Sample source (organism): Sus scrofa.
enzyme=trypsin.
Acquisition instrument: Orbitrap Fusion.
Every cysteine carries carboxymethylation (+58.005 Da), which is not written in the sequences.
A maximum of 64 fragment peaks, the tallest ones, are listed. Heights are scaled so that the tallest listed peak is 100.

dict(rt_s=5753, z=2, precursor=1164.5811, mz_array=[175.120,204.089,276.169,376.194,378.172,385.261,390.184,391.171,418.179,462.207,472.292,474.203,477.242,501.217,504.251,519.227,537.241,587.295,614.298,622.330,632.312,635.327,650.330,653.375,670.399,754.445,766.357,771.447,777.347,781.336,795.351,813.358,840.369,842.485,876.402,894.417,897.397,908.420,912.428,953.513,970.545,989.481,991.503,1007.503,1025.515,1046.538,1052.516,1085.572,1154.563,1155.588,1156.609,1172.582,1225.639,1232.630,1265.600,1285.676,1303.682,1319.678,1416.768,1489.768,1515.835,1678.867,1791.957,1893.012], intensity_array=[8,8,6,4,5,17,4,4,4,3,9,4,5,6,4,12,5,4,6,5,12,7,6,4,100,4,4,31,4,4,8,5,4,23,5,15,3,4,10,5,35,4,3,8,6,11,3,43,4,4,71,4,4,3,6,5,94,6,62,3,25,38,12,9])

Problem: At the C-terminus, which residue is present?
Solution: It is arginine (R).

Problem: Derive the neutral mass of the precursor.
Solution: By the relation M = (m/z − 1.00728) × 2, M is 2327.148 Da.

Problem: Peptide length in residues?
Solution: Peptide length = 22 residues.

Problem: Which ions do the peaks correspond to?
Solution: 175.12 y1, 385.26 y3, 472.29 y4, 670.40 y6, 771.45 y7, 842.49 y8, 970.55 y9, 1085.57 y10, 1156.61 y11, 1303.68 y12, 1416.77 y13, 1515.84 y14, 1678.87 y15, 1791.96 y16, 1893.01 y17, 537.24 b6, 650.33 b7, 813.36 b8, 912.43 b9, 1025.52 b10, 1172.58 b11, 653.38 y6-NH3, 953.51 y9-NH3, 1285.68 y12-H2O, 418.18 b5-H2O, 519.23 b6-H2O, 632.31 b7-H2O, 795.35 b8-H2O, 894.42 b9-H2O, 1007.50 b10-H2O, 1154.56 b11-H2O, 622.33 a7, 1155.59 prec-H2O²⁺, 376.19 int. IM(diox)V, 378.17 int. TIM(diox), 462.21 int. FADQ, 477.24 int. TIM(diox)V

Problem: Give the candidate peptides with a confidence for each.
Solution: GAGSYTIM(diox)VLFADQATPTSPIR
Confidence: 90%

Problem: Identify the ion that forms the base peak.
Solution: At m/z 670.399 the ion is y6, which denotes the last 6 residues (PTSPIR), charge 1+.

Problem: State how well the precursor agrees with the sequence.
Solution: The theoretical m/z is 1164.5807, which gives an error of +0.4 ppm.